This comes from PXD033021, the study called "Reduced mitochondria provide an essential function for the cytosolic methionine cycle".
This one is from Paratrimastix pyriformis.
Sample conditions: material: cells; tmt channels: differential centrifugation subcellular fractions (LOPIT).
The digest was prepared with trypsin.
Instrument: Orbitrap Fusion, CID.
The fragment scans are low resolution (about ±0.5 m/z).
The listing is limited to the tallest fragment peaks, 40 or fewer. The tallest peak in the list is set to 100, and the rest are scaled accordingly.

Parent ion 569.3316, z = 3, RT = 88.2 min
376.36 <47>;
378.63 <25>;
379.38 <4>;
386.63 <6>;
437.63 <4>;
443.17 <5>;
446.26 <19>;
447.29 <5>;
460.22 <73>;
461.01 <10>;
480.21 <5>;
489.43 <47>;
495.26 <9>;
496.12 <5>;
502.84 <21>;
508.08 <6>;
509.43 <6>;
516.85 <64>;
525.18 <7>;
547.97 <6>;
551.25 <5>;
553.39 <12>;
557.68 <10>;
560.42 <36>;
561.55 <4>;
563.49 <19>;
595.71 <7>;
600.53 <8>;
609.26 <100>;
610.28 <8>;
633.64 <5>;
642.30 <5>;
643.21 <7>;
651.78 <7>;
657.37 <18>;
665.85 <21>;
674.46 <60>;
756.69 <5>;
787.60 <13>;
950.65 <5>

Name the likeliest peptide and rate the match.
* (+229.16)-QHFNYLNALK(+229.16) 0.99

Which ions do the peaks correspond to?
376.36: y1 +K(+229.16) | 489.43: y2 +L | 560.42: y3 +A | 674.46: y4 +N | 787.60: y5 +L | 950.65: y6 +Y | 495.26: b2 +(+229.16)-QH | 642.30: b3 +F | 378.63: b4^2 +N | 460.22: b5^2 +Y | 516.85: b6^2 +L | 609.26: b8^2 +NA | 665.85: b9^2 +L | 600.53: b8-H2O^2 | 563.49: precursor-H2O^3 | 561.55: y3 M+1

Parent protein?
DDB1- and CUL4-associated factor 13 (PAPYR_241, A0ABQ8V1Q6), residues 519 to 528.

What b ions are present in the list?
b2, b3, b4, b5, b6, b8 and b9.